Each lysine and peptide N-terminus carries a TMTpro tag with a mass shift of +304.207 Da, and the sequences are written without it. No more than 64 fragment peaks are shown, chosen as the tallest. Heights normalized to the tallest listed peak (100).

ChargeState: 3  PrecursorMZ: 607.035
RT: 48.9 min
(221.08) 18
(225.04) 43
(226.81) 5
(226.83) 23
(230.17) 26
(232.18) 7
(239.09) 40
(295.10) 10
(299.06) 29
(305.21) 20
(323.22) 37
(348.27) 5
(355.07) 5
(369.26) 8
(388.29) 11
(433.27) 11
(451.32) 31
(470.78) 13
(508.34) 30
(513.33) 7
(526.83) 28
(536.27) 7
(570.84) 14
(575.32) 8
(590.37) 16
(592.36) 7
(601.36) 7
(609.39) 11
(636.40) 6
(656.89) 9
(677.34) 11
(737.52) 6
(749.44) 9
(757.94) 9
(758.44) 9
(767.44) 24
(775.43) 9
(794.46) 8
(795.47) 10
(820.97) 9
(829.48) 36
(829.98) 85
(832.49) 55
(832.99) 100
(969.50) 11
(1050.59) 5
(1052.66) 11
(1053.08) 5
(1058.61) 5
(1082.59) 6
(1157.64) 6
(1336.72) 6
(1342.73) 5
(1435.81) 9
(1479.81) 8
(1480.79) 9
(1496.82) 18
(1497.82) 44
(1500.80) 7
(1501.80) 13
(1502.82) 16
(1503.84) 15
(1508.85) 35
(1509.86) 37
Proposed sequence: KISDMQGK (0.99)
Formula: C61[13C]21H142N14[15N]6O22S; Matched intensity: 17%; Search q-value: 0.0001; Protein match: Putative amino acid ABC transporter (Bd1349, Q6MNB1); Species: Bdellovibrio bacteriovorus; Residues whose order the peaks leave open: S3-D4
Assigned peaks:
(221.08) 18 <?>
(225.04) 43 <?>
(226.81) 5 <?>
(226.83) 23 <?>
(230.17) 26 <?>
(232.18) 7 <?>
(239.09) 40 <?>
(295.10) 10 <?>
(299.06) 29 <?>
(305.21) 20 <intact tag>
(323.22) 37 <?>
(348.27) 5 <?>
(355.07) 5 <?>
(369.26) 8 <b1(2+)>
(388.29) 11 <?>
(433.27) 11 <?>
(451.32) 31 <y1>
(470.78) 13 <?>
(508.34) 30 <y2>
(513.33) 7 <?>
(526.83) 28 <b4(2+)>
(536.27) 7 <?>
(570.84) 14 <?>
(575.32) 8 <?>
(590.37) 16 <?>
(592.36) 7 <b5(2+)>
(601.36) 7 <prec-17(3+)>
(609.39) 11 <?>
(636.40) 6 <y3>
(656.89) 9 <?>
(677.34) 11 <?>
(737.52) 6 <b1>
(749.44) 9 <?>
(757.94) 9 <?>
(758.44) 9 <?>
(767.44) 24 <y4>
(775.43) 9 <?>
(794.46) 8 <?>
(795.47) 10 <?>
(820.97) 9 <?>
(829.48) 36 <?>
(829.98) 85 <?>
(832.49) 55 <?>
(832.99) 100 <?>
(969.50) 11 <y6>
(1050.59) 5 <?>
(1052.66) 11 <b4>
(1053.08) 5 <?>
(1058.61) 5 <?>
(1082.59) 6 <y7>
(1157.64) 6 <?>
(1336.72) 6 <?>
(1342.73) 5 <?>
(1435.81) 9 <?>
(1479.81) 8 <?>
(1480.79) 9 <?>
(1496.82) 18 <?>
(1497.82) 44 <?>
(1500.80) 7 <?>
(1501.80) 13 <?>
(1502.82) 16 <?>
(1503.84) 15 <?>
(1508.85) 35 <?>
(1509.86) 37 <?>

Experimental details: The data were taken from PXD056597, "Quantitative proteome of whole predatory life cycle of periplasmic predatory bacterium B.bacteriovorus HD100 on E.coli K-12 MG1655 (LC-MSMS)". The specimen is from Bdellovibrio bacteriovorus HD100. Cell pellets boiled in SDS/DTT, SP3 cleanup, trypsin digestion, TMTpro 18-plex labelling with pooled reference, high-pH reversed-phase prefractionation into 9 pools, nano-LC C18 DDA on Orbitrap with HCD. Experimental condition: strain: HD100 and K-12 MG1655; material: cell pellet; genotype: wild type; medium: Ca/HEPES buffer. Digest: trypsin. Instrument: Orbitrap Fusion Lumos.